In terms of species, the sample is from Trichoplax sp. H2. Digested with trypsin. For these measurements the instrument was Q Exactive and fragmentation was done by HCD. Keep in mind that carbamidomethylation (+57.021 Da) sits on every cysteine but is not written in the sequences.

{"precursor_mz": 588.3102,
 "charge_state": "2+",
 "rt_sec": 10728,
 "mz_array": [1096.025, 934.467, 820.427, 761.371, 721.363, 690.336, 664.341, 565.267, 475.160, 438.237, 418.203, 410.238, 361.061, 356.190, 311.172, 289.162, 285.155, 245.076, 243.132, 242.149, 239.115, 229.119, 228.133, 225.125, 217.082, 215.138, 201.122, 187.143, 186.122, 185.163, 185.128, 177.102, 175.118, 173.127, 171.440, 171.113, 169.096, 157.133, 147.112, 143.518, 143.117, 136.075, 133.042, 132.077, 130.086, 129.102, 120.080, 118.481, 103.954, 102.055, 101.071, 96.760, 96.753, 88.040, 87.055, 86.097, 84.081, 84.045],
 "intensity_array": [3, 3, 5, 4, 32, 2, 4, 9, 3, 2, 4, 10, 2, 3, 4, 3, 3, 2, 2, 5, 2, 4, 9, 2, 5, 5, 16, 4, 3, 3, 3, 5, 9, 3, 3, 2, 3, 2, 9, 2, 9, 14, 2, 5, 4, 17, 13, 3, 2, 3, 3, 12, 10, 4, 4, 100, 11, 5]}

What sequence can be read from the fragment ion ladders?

Precursor m/z 588.3102, charge 2+, neutral mass 1174.606 Da.

From a start of water plus a proton (19.018), the y ions read from the C-terminal end:
y1 175.118: +156.100 = R
y2 289.162: +114.044 = N
y3 418.203: +129.041 = E
y4 565.267: +147.064 = F
y5 664.341: +99.074 = V
y6 721.363: +57.022 = G
y7 820.427: +99.064 = V
y8 934.467: +114.040 = N
Intact peptide (MH+) less the final y ion: 241.15 = possibly L/I + Q

We read the b series from the N-terminus, starting from a proton (1.007):
b ion 242.149: +241.142 = possibly L/I + Q
b ion 356.190: +114.041 = N

Putting the steps together: [241.142]NVGVFENR. This is not a full sequence.

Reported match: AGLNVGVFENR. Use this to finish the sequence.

AGL weighs 241.143, for the gap of 241.142.
The whole peptide comes to 1174.609 Da, against 1174.606 measured.

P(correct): 99%
Explained peaks:
86.097	L/I immonium
721.363	y6
120.080	F immonium
565.267	y4
228.133	LN internal
143.117	GL-CO internal
175.118	y1
242.149	b3
84.045	E-H2O immonium
820.427	y7
418.203	y3
664.341	y5
87.055	N immonium
285.155	GLN internal
102.055	E immonium
289.162	y2
934.467	y8
101.071	a2
356.190	b4
171.113	GL internal
438.237	b5-NH3